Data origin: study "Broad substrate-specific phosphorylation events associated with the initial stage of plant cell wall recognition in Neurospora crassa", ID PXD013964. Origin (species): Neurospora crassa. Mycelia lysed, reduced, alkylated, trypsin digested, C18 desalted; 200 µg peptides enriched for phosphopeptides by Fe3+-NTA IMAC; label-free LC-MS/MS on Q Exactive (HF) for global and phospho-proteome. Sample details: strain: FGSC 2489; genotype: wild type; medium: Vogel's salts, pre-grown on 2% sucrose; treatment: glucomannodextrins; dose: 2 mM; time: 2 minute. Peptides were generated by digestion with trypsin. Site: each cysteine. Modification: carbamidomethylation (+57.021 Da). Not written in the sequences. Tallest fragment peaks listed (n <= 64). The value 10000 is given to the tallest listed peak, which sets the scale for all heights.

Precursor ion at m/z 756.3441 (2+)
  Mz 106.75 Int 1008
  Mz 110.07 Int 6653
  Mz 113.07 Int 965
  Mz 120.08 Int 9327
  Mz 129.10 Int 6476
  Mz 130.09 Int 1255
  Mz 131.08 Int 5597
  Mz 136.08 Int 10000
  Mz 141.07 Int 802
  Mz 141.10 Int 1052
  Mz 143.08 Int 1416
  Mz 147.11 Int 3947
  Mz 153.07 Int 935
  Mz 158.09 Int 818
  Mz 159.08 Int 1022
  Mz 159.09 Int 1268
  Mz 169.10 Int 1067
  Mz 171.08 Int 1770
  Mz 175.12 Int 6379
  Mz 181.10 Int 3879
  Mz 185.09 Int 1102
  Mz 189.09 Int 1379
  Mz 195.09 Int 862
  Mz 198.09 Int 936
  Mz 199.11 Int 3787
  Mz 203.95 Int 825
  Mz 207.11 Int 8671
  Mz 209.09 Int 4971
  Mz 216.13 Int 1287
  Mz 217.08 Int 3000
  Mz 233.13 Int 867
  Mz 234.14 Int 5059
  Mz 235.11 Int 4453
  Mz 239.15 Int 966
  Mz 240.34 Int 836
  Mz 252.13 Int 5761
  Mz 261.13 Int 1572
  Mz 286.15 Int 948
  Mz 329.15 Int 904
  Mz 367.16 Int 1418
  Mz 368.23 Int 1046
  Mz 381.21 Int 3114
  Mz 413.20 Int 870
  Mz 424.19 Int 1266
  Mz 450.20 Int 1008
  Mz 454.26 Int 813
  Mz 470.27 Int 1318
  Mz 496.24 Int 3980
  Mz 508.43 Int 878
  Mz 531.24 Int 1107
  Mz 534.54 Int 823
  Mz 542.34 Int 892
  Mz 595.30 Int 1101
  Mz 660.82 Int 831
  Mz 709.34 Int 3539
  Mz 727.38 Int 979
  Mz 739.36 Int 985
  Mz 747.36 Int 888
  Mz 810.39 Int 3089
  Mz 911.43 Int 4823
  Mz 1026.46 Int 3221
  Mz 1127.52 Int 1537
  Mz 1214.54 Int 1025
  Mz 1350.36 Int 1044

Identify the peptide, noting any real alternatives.
EPASTDTTNVDFSK, probability 0.99

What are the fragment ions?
[(120.08, "imm. F"), (129.10, "y1-H2O"), (234.14, "y2"), (209.09, "b2-H2O"), (911.43, "y8"), (496.24, "y4"), (147.11, "y1"), (199.11, "a2"), (709.34, "y6"), (1026.46, "y9"), (381.21, "y3"), (810.39, "y7"), (1127.52, "y10"), (367.16, "b4-H2O"), (216.13, "y2-H2O"), (130.09, "y1-NH3"), (595.30, "y5"), (1214.54, "y11")]